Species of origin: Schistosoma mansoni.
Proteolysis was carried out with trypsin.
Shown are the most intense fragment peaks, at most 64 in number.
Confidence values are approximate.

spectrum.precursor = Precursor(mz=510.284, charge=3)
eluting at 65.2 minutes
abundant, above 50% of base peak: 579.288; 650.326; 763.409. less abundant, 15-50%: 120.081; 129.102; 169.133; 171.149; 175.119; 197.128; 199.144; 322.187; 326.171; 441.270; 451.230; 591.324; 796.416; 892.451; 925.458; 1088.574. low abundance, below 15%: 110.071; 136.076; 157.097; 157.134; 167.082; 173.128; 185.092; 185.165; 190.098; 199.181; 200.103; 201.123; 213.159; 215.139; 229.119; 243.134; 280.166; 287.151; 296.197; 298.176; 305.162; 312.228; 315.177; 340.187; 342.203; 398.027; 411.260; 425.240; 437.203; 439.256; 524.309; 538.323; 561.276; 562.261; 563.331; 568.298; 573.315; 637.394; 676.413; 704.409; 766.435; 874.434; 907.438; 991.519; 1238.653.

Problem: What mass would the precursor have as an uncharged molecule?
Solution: 1527.830 Da, the result of (m/z minus 1.00728) times 3.

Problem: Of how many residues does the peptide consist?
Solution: Residue count: 13.

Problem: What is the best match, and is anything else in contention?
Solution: VVIEPVELAQEFR [near certain, 99%]

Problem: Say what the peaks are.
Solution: 120.081 (imm F), 169.133 (int. PV-CO), 171.149 (a(2)), 175.119 (y(1)), 185.165 (int. VI-CO), 197.128 (int. PV), 199.144 (b(2)), 200.103 (int. AQ), 201.123 (int. VE-CO), 213.159 (int. VI), 215.139 (int. IE-CO), 229.119 (int. VE), 243.134 (int. IE), 305.162 (y(2)-NH3), 312.228 (b(3)), 322.187 (y(2)), 326.171 (int. EPV), 340.187 (int. IEP), 342.203 (int. VIE), 439.256 (int. VIEP), 441.270 (b(4)), 451.230 (y(3)), 538.323 (b(5)), 561.276 (y(4)-H2O), 562.261 (y(4)-NH3), 579.288 (y(4)), 637.394 (b(6)), 650.326 (y(5)), 763.409 (y(6)), 766.435 (b(7)), 874.434 (y(7)-H2O), 892.451 (y(7)), 991.519 (y(8)), 1088.574 (y(9))

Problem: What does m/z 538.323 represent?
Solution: It is b(5) at m/z 538.323: the first 5 residues (VVIEP), charge 1+.

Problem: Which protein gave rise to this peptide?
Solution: NADH dehydrogenase [ubiquinone] iron-sulfur protein 3, mitochondrial (A0A3Q0KJ51), residues 210 to 222.

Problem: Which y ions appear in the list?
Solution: y1, y2, y3, y4, y5, y6, y7, y8 and y9.

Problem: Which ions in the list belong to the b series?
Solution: b2, b3, b4, b5, b6 and b7.